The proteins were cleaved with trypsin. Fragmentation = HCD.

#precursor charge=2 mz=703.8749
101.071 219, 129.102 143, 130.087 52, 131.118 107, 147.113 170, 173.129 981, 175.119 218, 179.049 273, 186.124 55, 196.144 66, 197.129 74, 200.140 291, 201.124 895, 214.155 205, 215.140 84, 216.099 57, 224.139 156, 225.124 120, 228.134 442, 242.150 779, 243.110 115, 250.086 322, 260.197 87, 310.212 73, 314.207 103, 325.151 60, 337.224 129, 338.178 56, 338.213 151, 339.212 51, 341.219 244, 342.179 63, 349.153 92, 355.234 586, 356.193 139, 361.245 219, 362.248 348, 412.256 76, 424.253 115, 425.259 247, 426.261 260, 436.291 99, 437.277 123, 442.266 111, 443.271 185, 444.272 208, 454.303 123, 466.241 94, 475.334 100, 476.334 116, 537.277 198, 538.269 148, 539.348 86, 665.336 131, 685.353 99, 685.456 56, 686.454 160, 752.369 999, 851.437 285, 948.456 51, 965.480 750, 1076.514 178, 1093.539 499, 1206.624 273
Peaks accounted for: 101.071 imm. Q, 173.129 a2, 175.119 y1, 201.124 b2, 214.155 internal-IQ-CO, 216.099 internal-SQ, 242.150 internal-IQ, 243.110 internal-QN, 314.207 b3, 338.178 y2, 341.219 internal-VIQ, 342.179 internal-QNV, 356.193 internal-IQN, 424.253 b4-H2O, 442.266 b4, 466.241 y3, 537.277 y4, 538.269 y9-H2O^2, 665.336 y5, 752.369 y6, 851.437 y7, 948.456 y8-NH3, 965.480 y8, 1076.514 y9-NH3, 1093.539 y9, 1206.624 y10
Best match: TVIQNVSQAQYR
Estimated probability: 0.99
PTMs: none
Observed mass: 1405.735 Da
Cleavage: one end was not made by the enzyme
Residues the ladder does not order: T1-V2